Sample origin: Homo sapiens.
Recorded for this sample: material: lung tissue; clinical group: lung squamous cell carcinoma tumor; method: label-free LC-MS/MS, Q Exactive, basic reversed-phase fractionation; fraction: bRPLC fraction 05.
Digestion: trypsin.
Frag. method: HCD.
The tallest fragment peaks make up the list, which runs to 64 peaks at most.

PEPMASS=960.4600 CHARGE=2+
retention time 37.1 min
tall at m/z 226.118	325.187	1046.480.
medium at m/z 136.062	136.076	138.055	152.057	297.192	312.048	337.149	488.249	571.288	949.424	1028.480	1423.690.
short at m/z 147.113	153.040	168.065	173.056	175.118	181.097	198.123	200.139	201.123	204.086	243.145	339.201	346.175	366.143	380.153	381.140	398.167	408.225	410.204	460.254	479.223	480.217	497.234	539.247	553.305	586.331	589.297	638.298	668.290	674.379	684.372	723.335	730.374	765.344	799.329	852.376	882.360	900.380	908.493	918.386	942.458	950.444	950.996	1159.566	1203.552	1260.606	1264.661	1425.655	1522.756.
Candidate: [Carbamyl]-EPQVYTLPPSQEEMTK (0.99)
Chemical formula: C83H130N20O30S | Error: +3.7 ppm | Share of listed intensity explained: 61% | Source protein: Immunoglobulin heavy constant gamma 4 (IGHG4, P01861) | Position in protein: 225-240 | Organism: Homo sapiens | Observed mass: 1918.905 Da
Fragment matches: imm(Y) at 136.076 | y1 at 147.113 | b1 at 173.056 | internal PQ-CO at 198.123 | internal PQ at 226.118 | internal PQV at 325.187 | b3-H2O at 380.153 | b3-NH3 at 381.140 | b3 at 398.167 | internal PPSQ at 410.204 | b4-H2O at 479.223 | internal PQVY at 488.249 | b4 at 497.234 | internal PPSQE at 539.247 | internal PQVYT at 589.297 | internal PPSQEE at 668.290 | y6 at 765.344 | y7 at 852.376 | y8 at 949.424 | y9-H2O at 1028.480 | y9 at 1046.480 | y10 at 1159.566 | y11 at 1260.606 | y13 at 1522.756